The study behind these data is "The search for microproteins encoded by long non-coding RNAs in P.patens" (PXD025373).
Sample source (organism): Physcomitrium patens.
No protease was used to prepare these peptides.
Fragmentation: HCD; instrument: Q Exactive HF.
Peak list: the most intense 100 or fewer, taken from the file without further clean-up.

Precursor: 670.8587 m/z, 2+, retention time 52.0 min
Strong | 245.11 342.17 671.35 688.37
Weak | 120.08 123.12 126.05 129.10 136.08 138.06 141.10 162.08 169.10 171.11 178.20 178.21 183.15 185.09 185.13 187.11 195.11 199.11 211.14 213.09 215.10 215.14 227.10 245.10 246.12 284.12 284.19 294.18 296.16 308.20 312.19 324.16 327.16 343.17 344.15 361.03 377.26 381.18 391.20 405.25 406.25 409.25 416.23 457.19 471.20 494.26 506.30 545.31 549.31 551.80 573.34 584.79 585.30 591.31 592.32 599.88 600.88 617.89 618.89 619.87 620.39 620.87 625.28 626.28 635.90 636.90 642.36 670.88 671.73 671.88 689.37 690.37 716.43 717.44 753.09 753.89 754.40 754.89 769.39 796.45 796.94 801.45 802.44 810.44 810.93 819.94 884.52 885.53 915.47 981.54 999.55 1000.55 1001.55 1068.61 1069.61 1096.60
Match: TPLPPPLPADPPE
Probability: 99%
Other possibilities: none found
PTMs: none; Calculated mass: 1339.7024 Da; Error: +0.4 ppm; Share of listed intensity explained: 47%; Neutral mass: 1339.703 Da; Residues the ladder does not order: T1-P2, P6-L7, P8-A9, P12-E13
Peak labels: 141.10 (int PA-CO); 169.10 (int PA); 171.11 (a2); 183.15 (int PL-CO); 185.09 (int DP-CO); 195.11 (int PP); 199.11 (b2); 211.14 (int PL); 213.09 (int DP); 227.10 (y2-H2O); 245.11 (y2); 246.12 (y2 iso1); 284.12 (int PAD); 294.18 (b3-H2O); 308.20 (int PLP); 312.19 (b3); 324.16 (y3-H2O); 342.17 (y3); 343.17 (y3 iso1); 381.18 (int PADP); 405.25 (int PLPP); 406.25 (int PLPP iso1); 409.25 (b4); 457.19 (y4); 494.26 (int PLPAD); 506.30 (b5); 573.34 (int PPPLPA); 591.31 (int PPLPAD); 592.32 (int PPLPAD iso1); 625.28 (y6); 626.28 (y6 iso1); 716.43 (b7); 717.44 (b7 iso1); 884.52 (b9); 885.53 (b9 iso1); 981.54 (b10-H2O); 999.55 (b10); 1000.55 (b10 iso1); 1001.55 (b10 iso2); 1068.61 (a11); 1069.61 (a11 iso1); 1096.60 (b11)